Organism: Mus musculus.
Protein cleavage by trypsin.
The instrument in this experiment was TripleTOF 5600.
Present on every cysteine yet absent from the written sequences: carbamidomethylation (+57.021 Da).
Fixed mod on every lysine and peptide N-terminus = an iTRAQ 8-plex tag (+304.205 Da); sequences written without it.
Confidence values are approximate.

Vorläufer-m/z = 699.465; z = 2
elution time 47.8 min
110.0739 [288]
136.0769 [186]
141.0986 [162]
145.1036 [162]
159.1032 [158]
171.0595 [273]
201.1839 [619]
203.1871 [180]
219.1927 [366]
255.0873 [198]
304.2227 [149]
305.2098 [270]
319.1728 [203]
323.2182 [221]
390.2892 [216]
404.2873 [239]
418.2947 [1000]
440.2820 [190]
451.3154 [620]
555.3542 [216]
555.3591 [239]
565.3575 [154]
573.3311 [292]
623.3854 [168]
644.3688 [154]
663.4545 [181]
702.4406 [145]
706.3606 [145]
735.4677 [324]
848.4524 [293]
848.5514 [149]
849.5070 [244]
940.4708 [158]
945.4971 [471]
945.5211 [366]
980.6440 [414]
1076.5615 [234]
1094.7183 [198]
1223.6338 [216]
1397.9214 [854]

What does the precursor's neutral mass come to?
M = (m/z − 1.00728) × 2 = 1396.915 Da.

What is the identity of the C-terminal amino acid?
Lysine [K].

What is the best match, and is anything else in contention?
LFGLLVK
Reliability: 98%

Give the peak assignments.
b1: 418.2947
precursor: 1397.9214
y1: 451.3154
y6: 980.6440
b4: 735.4677
tag ion: 305.2098
b2: 565.3575
b5: 848.5514

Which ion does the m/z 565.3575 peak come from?
m/z 565.3575 is due to b2, that is, the first 2 residues (LF), charge 1+.

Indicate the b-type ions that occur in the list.
b1, b2, b4 and b5.

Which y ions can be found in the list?
y1 and y6.

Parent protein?
Vesicle-fusing ATPase (Nsf, P46460), residues 144 to 150; the same sequence is also encoded elsewhere (other genes: 1).